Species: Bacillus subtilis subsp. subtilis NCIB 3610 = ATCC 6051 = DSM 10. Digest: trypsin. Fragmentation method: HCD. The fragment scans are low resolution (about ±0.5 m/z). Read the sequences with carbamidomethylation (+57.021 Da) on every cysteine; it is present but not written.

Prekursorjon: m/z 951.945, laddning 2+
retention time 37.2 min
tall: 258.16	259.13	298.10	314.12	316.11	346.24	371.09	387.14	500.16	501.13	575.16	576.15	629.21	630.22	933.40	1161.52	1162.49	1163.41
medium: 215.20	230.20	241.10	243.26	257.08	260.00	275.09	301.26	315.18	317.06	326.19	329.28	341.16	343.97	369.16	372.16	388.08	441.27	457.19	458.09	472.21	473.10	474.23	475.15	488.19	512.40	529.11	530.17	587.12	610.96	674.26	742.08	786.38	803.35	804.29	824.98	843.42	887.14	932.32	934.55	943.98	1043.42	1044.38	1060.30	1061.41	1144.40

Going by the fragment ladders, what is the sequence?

The neutral mass is 1901.875 Da for the 2+ precursor at m/z 951.945.

y series | from C-terminus | start H2O + H+ (19.018):
y2 275.09: +256.07 = possibly K/Q + K/Q
y3 346.24: +71.15 = A
y4 474.23: +127.99 = K/Q
y5 575.16: +100.93 = T
y6 674.26: +99.10 = V
y7 803.35: +129.09 = E
y8 932.32: +128.97 = E
y10 1161.52: +229.20 = possibly D + N, or K/Q + T (order not shown)
MH+ minus the last y ion: 741.36 = an unassigned stretch

b ions: N-terminus first, starting mass one proton (1.007):
b(n) 314.12: +313.11 = an unassigned stretch
b(n) 371.09: +56.97 = G
b(n) 500.16: +129.07 = E
b(n) 629.21: +129.05 = E
b(n) 843.42: +214.21 = possibly D + V, or L/I + T (order not shown)

Across the two ladders, b 629.21 to the complement of y 1161.52: 113.16 = L/I
Across the two ladders, b 843.42 to the complement of y 1161.52: 101.05 = T
Across the two ladders, b 843.42 to the complement of y 932.32: 128.15 = K/Q

Combined: [313.11]GEELT(K/Q)EEVT(K/Q)A[256.07]. These steps give only the mass of each gap. Read L as L or I.

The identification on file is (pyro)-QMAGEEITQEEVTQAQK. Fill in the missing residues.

Gap 313.11 -> (pyro)-QMA (313.110)
Gap 256.07 -> QK (256.154)
The peptide's calculated mass is 1901.868 Da.

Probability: 0.99
What each peak is:
y2-H2O 257.08
y2-NH3 258.16
y2 275.09
b3 314.12
y3 346.24
b4 371.09
y4-NH3 457.19
a5 472.21
y4 474.23
y4+i 475.15
b5 500.16
y5 575.16
y5+i 576.15
b6 629.21
y6 674.26
y7-NH3 or y14-H2O^2 786.38
y7 803.35
b8 843.42
y8 932.32
y10 1161.52